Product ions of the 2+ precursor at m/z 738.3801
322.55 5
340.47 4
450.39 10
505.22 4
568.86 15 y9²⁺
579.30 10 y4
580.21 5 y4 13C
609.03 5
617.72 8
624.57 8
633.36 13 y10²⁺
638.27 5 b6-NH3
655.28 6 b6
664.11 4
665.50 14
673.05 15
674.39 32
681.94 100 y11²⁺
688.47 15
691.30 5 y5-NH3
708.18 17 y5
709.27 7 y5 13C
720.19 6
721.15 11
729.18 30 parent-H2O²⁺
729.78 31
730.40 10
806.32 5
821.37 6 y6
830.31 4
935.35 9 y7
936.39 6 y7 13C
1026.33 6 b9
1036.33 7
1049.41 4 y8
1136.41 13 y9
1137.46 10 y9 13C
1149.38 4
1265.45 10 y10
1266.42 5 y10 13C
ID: LPESNNIEEFRK [99%]
Mods: none; Molecular formula: C64H102N18O22; Monoisotopic mass: 1474.7416 Da; Intensity explained: 59%; Measured neutral mass: 1474.746 Da; Residues the ladder does not order: F10-K12

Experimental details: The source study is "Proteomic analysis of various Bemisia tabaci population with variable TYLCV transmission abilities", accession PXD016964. The sample was sourced from Bemisia tabaci. Sample details: material: whole adult insects; medium: cotton seedlings. For digestion, trypsin was used. What were the spectra measured on? LTQ Orbitrap Velos. Fragment masses are of low resolution, good to about 0.5 m/z.